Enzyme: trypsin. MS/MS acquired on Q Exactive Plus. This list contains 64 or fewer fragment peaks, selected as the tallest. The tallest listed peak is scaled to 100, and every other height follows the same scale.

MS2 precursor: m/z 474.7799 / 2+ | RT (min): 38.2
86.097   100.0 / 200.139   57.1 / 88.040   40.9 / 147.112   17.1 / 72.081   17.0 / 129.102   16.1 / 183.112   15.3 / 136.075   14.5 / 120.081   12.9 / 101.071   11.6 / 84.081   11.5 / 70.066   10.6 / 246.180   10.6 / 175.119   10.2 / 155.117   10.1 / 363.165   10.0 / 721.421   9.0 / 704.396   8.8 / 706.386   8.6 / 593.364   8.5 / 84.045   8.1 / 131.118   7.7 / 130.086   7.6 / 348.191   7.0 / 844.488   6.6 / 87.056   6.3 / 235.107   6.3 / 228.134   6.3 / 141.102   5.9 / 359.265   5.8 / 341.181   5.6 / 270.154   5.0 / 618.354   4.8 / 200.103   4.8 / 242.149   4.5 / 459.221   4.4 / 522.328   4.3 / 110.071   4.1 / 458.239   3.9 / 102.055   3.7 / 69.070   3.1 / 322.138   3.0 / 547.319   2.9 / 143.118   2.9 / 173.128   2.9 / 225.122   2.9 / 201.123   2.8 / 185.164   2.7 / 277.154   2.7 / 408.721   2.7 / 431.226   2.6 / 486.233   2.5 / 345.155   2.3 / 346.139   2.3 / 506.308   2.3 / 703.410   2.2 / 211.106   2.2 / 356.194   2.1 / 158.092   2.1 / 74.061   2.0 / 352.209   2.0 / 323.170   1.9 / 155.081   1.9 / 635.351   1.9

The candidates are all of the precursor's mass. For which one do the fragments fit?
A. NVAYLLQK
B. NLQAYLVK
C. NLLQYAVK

The answer is NLQAYLVK, option B. Counting the matched b and y ions gives 1 for A, 8 for B and 4 for C.

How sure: almost certain, 99%
What each peak is: 72.08 = imm V, 84.05 = imm Q-NH3, 84.08 = imm K-NH3, 86.10 = imm L/I, 87.06 = a1, 101.07 = imm Q, 129.10 = y1-H2O, 130.09 = y1-NH3, 136.08 = imm Y, 147.11 = y1, 200.10 = int(QA), 200.14 = a2, 211.11 = b2-NH3, 228.13 = b2, 235.11 = int(AY), 242.15 = int(LQ), 246.18 = y2, 277.15 = int(YL), 348.19 = int(AYL), 356.19 = b3, 359.27 = y3, 363.17 = int(QAY), 522.33 = y4, 593.36 = y5, 704.40 = y6-NH3, 721.42 = y6